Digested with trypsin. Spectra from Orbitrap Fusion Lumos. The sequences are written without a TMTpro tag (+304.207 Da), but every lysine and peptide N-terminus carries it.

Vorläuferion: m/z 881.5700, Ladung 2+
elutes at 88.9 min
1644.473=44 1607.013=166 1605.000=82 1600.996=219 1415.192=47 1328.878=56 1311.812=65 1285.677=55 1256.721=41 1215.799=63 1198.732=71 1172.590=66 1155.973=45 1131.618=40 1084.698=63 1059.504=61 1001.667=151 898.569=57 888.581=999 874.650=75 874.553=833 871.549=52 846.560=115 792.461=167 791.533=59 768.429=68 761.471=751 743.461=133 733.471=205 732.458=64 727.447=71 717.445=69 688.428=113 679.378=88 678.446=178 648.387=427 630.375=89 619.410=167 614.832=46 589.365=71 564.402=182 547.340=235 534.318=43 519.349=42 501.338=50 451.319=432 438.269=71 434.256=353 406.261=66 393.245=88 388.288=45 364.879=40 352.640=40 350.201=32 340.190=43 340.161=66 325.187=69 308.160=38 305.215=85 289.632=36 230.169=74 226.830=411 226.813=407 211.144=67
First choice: ELTLLPLNIK [0.99]
Mods: only the fixed ones
Calculated monoisotopic mass: 1761.1261 Da
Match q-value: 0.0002
Precursor neutral mass: 1761.125 Da
Marked peaks: int LP at 211.144, intact tag at 305.215, int PLN at 325.187, a1 at 406.261, b1 at 434.256, int LPLN at 438.269, y1 at 451.319, y6++ at 501.338, a2 at 519.349, b2 at 547.340, y2 at 564.402, b3-H2O at 630.375, b3 at 648.387, y3 at 678.446, a4 at 733.471, b4-H2O at 743.461, b4 at 761.471, y4 at 791.533, a5 at 846.560, y5-NH3 at 871.549, b5 at 874.553, y5 at 888.581, y6 at 1001.667, b7 at 1084.698, b8 at 1198.732, y8 at 1215.799, b9 at 1311.812, y9 at 1328.878